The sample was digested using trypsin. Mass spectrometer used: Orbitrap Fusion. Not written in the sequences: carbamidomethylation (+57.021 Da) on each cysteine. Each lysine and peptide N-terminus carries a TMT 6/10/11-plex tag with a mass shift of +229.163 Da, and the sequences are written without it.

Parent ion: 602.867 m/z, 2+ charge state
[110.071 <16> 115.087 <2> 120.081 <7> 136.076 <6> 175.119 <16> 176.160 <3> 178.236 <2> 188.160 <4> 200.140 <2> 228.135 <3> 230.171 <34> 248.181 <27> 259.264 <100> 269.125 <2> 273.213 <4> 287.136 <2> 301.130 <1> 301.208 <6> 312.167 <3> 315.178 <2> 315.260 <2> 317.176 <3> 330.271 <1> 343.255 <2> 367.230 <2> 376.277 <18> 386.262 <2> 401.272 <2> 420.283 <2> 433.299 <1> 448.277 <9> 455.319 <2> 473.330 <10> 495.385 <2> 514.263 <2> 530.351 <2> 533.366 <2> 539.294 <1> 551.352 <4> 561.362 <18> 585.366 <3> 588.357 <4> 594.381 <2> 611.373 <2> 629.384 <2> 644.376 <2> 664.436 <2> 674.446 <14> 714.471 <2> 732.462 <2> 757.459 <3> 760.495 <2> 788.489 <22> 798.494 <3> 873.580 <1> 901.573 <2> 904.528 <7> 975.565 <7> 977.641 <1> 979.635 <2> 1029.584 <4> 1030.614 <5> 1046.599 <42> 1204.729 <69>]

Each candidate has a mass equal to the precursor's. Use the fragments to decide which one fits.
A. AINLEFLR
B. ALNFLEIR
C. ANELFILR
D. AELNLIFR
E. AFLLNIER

E
Ion matches (b and y): 4 for A, 5 for B, 4 for C, 4 for D and 11 for E.

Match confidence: near certain
Assigned peaks: 120.081 is F immonium; 175.119 is y(1); 230.171 is cleaved tag; 273.213 is a(1); 287.136 is y(2)-17; 301.208 is b(1); 420.283 is a(2); 448.277 is b(2); 514.263 is y(4)-17; 533.366 is a(3); 561.362 is b(3); 644.376 is y(5); 674.446 is b(4); 757.459 is y(6); 760.495 is a(5); 788.489 is b(5); 873.580 is a(6); 901.573 is b(6); 904.528 is y(7); 1030.614 is b(7); 1204.729 is parent